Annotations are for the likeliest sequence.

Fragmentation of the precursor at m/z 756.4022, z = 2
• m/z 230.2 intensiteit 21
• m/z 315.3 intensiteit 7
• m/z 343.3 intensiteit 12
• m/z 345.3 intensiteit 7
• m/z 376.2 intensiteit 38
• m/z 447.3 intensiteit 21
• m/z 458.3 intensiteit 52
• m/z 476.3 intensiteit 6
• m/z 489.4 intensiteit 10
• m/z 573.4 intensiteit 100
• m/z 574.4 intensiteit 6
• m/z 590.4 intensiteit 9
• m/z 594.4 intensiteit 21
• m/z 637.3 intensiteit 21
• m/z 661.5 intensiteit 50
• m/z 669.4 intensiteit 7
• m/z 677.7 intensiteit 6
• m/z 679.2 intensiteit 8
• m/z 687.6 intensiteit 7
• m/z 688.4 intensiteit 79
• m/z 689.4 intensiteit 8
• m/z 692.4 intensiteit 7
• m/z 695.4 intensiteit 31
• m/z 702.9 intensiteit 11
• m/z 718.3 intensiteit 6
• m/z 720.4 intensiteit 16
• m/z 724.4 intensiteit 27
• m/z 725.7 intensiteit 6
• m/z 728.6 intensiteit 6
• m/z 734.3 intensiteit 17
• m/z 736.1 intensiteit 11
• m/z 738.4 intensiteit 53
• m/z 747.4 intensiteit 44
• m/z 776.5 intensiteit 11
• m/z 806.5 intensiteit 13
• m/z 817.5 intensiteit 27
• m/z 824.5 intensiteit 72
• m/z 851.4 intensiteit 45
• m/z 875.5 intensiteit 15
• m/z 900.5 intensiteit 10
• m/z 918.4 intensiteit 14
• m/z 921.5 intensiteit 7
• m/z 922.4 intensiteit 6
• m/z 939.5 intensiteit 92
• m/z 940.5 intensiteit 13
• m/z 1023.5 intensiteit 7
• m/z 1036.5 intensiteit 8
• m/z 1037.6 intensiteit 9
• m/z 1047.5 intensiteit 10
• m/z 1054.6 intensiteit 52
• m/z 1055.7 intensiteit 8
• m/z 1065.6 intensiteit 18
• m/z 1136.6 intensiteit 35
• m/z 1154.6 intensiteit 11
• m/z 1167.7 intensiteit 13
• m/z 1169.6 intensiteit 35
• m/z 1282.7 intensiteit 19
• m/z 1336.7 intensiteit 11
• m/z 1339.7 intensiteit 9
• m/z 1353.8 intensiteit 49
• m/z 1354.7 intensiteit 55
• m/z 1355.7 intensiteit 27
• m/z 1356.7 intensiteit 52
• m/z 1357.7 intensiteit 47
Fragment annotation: 376.2 = y1 +K(tmt), 447.3 = y2 +A, 594.4 = y3 +F, 695.4 = y4 +T, 824.5 = y5 +E, 939.5 = y6 +D, 1054.6 = y7 +D, 1169.6 = y8 +D, 343.3 = b1 +(tmt)-L, 458.3 = b2 +D, 573.4 = b3 +D, 688.4 = b4 +D, 817.5 = b5 +E, 918.4 = b6 +T, 1065.6 = b7 +F, 1136.6 = b8 +A, 806.5 = y5-H2O, 921.5 = y6-H2O, 1036.5 = y7-H2O, 900.5 = b6-H2O, 1047.5 = b7-H2O, 315.3 = a1, 1037.6 = y7-NH3 or a7, 747.4 = precursor-H2O++, 574.4 = b3 13C, 689.4 = b4 13C, 940.5 = y6 13C, 1055.7 = y7 13C
Peptide candidates:
  (tmt)-LDDDETFAK(tmt) (prob. 99%)
Modified residues: a TMT 6/10/11-plex tag on the N-terminus and a TMT 6/10/11-plex tag on K9
Monoisotopic mass: 1510.7921 Da
Bonds covered: 8 of 8
Residues the ladder does not order: none

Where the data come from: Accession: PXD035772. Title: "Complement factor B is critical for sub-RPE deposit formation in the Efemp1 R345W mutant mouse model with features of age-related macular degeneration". Derived from Mus musculus. Proteins were digested with trypsin. The peptide ions were fragmented by CID; the mass spectrometer was Orbitrap Fusion Lumos. Fragments were measured at unit resolution, so match them within 0.5 m/z.